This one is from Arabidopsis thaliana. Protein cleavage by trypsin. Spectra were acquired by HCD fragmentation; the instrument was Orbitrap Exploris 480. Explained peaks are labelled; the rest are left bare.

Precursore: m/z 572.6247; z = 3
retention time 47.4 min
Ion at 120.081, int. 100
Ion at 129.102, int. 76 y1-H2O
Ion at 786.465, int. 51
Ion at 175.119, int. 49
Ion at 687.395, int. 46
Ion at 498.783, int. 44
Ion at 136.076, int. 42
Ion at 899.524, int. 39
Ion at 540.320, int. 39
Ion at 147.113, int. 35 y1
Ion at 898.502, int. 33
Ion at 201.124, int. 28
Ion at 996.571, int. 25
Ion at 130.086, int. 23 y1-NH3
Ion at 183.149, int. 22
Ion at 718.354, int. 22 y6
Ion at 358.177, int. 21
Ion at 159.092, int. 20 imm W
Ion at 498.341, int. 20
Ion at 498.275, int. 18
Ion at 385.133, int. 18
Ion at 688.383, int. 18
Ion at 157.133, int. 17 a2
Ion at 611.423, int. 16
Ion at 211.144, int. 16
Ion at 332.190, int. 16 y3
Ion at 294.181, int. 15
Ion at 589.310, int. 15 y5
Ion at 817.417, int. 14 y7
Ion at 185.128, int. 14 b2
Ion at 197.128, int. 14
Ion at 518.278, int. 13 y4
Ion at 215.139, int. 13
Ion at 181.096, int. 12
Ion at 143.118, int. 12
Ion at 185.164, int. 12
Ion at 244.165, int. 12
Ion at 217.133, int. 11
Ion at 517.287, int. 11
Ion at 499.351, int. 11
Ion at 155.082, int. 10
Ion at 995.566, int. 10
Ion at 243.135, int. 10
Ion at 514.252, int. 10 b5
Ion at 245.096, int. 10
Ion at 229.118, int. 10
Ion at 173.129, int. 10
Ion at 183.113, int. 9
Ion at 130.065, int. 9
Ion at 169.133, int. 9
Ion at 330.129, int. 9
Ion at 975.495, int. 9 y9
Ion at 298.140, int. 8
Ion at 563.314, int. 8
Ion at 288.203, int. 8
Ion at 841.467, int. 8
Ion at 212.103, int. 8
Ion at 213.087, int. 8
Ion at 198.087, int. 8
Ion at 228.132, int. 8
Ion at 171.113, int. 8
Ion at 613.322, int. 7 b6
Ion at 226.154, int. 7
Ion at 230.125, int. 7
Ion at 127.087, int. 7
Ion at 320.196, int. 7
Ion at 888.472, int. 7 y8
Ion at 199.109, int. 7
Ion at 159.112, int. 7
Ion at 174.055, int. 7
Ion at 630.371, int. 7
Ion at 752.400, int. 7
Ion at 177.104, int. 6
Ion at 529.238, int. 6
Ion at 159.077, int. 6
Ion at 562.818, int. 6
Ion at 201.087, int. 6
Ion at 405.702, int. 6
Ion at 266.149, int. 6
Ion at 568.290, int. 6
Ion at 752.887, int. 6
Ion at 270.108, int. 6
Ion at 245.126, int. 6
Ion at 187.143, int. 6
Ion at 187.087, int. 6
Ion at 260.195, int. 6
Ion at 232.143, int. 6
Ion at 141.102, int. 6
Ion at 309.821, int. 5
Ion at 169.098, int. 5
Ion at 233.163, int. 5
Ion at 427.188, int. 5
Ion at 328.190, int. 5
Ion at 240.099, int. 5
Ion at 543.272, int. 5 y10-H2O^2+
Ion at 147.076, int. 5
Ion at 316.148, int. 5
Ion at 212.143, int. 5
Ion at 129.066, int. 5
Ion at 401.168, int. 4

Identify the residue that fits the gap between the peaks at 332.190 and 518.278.
Spacing 186.088 -> tryptophan (W), residue mass 186.079.

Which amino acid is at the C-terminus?
Lysine, i.e. K.

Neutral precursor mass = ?
1714.852 Da, from (m/z − 1.00728) × 3.

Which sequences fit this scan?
{"LAEEAVQSAVEAWGQK": "99%"}

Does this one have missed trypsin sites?
Count: 0.

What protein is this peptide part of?
Protein translocase subunit SECA1, chloroplastic (SECA1, Q9SYI0), residues 630 to 645 (shared; other genes: 4).

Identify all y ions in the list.
y1, y3, y4, y5, y6, y7, y8 and y9.

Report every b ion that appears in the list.
b2, b5 and b6.